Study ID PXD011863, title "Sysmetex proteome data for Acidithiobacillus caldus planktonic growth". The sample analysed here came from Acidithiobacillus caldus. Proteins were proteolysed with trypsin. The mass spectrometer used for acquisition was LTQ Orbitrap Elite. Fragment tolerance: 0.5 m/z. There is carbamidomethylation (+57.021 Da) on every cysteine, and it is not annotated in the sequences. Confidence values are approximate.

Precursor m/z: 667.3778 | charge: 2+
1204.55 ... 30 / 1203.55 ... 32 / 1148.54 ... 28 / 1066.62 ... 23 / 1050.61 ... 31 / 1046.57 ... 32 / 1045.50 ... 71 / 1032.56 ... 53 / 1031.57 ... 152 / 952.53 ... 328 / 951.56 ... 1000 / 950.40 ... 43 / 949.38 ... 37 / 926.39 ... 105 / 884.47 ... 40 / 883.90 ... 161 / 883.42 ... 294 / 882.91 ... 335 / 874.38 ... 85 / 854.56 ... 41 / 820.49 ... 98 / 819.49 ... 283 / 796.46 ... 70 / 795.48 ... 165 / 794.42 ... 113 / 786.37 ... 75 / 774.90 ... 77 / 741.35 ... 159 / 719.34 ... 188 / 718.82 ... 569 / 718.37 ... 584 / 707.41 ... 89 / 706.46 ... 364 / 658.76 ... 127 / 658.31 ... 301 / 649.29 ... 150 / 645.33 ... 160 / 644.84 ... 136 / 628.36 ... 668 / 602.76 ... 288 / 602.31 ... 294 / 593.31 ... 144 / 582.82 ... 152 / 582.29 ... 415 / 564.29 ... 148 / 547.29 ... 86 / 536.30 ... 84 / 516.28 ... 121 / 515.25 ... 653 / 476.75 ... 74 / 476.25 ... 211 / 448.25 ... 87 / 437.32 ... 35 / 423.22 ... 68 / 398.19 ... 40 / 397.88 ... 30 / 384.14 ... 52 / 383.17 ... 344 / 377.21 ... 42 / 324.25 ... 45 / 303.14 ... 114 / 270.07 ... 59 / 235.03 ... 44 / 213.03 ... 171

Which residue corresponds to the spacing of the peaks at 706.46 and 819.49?
gap=113.03; residue=leucine or isoleucine (L/I); residue mass=113.08

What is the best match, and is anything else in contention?
1. LGPDPLLLPDGAR (prob. 99%)

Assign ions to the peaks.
{"303.14": "y3", "515.25": "y5", "628.36": "y6", "741.35": "y7", "854.56": "y8", "951.56": "y9", "476.25": "y9^2", "1066.62": "y10", "582.29": "y11^2", "383.17": "b4", "593.31": "b6", "706.46": "b7", "819.49": "b8", "1031.57": "b10", "1203.55": "y12-17", "658.31": "precursor-18^2", "384.14": "b4 isotope", "516.28": "y5 isotope", "707.41": "b7 isotope", "820.49": "b8 isotope", "952.53": "y9 isotope", "1032.56": "b10 isotope", "1204.55": "y12-17 isotope"}

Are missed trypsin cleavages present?
None were missed.

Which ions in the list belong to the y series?
y3, y5, y6, y7, y8, y9, y10 and y11.